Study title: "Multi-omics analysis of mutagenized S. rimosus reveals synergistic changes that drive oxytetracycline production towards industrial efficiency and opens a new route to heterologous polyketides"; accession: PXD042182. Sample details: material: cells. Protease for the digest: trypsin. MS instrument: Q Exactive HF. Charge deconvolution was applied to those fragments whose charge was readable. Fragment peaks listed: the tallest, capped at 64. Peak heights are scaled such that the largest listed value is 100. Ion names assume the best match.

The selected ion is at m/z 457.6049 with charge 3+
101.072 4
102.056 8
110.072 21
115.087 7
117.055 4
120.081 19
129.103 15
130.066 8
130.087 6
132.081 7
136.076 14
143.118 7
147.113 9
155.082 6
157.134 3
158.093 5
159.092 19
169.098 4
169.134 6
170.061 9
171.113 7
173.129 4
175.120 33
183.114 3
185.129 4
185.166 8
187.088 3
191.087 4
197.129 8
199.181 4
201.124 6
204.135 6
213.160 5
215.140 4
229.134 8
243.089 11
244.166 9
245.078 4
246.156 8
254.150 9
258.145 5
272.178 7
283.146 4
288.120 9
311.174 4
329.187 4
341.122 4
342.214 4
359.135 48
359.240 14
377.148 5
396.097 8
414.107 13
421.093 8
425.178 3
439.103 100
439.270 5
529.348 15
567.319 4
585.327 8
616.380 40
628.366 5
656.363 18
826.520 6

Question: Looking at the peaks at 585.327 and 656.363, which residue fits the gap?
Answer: The distance between the peaks is 71.036, which fits the residue mass of alanine (A), 71.037.

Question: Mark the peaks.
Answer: 175.120 [y1 +R] | 246.156 [y2 +A] | 359.240 [y3 +L] | 529.348 [y5 +GI] | 616.380 [y6 +S] | 585.327 [b5] | 656.363 [b6 +A] | 158.093 [y1-NH3] | 342.214 [y3-NH3] | 567.319 [b5-H2O] | 628.366 [a6] | 258.145 [int AVS]

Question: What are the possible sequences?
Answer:
  KLDLDAVSGILAR 99%

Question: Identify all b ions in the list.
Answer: b5 and b6.

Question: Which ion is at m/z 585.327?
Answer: The annotation at m/z 585.327 is b5, which stands for the first 5 residues (KLDLD), charge 1+.

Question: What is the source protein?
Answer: ATP-dependent 6-phosphofructokinase (pfp, A0ABY3YYY4), residues 51 to 63.

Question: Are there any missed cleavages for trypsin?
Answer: 1 missed, following K1.